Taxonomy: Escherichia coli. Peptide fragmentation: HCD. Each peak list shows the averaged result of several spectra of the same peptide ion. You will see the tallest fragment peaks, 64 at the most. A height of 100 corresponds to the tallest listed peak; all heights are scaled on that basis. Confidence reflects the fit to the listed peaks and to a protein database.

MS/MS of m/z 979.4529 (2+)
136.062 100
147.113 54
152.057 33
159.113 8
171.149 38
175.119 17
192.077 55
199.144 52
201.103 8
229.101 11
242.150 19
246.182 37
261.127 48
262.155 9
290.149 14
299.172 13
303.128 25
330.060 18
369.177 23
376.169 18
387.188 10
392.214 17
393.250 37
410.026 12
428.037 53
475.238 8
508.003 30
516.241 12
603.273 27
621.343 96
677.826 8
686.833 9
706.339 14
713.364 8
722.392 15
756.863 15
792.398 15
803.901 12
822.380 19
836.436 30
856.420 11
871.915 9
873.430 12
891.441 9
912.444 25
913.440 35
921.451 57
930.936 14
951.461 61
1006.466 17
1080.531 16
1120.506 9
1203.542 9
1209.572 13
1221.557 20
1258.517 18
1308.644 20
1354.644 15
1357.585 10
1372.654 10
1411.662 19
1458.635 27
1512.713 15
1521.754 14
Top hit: DGITITVDDDGPGVSPEDR - firm
Modified residues: none; Matched intensity: 14%; Taxon: Escherichia coli
Peak annotations:
- y1, 175.119
- y2, 290.149
- y4, 516.241
- y5, 603.273
- y8, 856.420
- y9, 913.440
- y12, 1258.517
- y13, 1357.585
- y14, 1458.635
- b4, 387.188
- b4-H2O, 369.177